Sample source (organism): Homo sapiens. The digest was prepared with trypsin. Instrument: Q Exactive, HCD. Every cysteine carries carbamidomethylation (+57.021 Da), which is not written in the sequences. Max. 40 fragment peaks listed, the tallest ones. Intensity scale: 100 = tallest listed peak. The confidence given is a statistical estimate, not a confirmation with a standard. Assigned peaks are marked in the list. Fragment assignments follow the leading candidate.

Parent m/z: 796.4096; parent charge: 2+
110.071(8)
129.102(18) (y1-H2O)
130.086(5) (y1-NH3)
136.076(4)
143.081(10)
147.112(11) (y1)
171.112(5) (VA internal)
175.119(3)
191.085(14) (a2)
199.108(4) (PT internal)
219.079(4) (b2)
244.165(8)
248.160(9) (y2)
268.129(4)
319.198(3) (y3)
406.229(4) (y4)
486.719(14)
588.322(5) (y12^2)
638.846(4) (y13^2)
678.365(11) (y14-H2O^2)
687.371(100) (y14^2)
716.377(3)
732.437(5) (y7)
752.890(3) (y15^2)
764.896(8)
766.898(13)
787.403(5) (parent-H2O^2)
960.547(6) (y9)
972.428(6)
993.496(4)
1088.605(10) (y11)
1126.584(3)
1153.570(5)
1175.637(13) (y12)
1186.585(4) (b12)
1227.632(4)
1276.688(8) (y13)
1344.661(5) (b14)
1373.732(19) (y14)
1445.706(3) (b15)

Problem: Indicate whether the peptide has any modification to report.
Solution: Modifications to report: none.

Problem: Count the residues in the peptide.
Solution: Length: 16 residues.

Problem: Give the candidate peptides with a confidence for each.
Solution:
  SMPTSGALDRVASATK, 0.99

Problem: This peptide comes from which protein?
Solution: Phosphoglucomutase-1 (PGM1, P36871), residues 334 to 349.

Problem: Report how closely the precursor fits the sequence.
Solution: The m/z should be 796.4091 in theory, so the error is +0.7 ppm.